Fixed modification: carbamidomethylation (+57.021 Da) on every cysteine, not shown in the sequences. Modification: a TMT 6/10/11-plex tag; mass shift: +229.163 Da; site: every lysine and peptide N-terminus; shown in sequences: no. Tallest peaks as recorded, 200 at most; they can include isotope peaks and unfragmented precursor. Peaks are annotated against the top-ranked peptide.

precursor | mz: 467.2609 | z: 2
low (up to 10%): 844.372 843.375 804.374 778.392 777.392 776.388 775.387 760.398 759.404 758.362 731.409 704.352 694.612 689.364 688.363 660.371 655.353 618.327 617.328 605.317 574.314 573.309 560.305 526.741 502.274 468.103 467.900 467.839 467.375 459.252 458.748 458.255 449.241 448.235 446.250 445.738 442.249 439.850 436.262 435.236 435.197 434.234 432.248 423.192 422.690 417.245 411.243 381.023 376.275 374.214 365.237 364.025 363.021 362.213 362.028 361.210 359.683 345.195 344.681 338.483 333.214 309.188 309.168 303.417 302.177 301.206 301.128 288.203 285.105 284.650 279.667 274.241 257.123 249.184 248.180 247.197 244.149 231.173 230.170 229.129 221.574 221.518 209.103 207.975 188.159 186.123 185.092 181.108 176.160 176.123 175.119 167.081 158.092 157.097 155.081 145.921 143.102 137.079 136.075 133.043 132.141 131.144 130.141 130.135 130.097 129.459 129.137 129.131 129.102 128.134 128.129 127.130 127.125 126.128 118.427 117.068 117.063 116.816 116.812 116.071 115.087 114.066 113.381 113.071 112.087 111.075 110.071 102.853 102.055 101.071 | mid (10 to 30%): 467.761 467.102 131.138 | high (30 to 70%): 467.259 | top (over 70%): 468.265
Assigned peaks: 101.071 = Imm-Q | 112.087 = Imm-R-NH3 | 126.128 = reporter | 127.125 = reporter | 127.130 = reporter | 128.129 = reporter | 128.134 = reporter | 129.131 = reporter | 129.137 = reporter | 130.135 = reporter | 130.141 = reporter | 131.138 = reporter | 131.144 = reporter | 132.141 = reporter isotope | 158.092 = y1-NH3 | 175.119 = y1 | 176.123 = y1 isotope | 229.129 = y2-NH3 | 230.170 = whole tag | 231.173 = whole tag isotope | 257.123 = int AQG | 333.214 = a1 | 361.210 = b1 | 362.213 = b1 isotope | 374.214 = y4 | 432.248 = b2 | 458.255 = p-H2O 2+ | 458.748 = p-NH3 2+ | 459.252 = p-NH3 2+ isotope | 467.259 = p 2+ | 467.761 = p 2+ isotope | 502.274 = y5 | 560.305 = b3 | 573.309 = y6 | 574.314 = y6 isotope | 617.328 = b4 | 618.327 = b4 isotope | 660.371 = a5 | 688.363 = b5 | 689.364 = b5 isotope | 731.409 = a6 | 759.404 = b6
Putative peptide: MAQGAAR 0.98
Elemental formula: C35[13C]4H69N12[15N]O11S | Matched intensity: 48% | Protein match: Acetolactate synthase (ilvB, A0ABX6NKT4) | Position in protein: 64-70 | Precursor neutral mass: 932.507 Da | Peptide ends: one end was not made by the enzyme | Stretches of unproven order: none

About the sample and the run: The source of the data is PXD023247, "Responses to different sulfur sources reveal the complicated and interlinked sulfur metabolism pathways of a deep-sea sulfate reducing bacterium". The sample was obtained from Oceanidesulfovibrio marinus. Sample conditions: run type: fraction series; strain: CS1; material: cells. The peptides result from digestion with trypsin. The instrument was Q Exactive Plus, and the fragmentation method was HCD.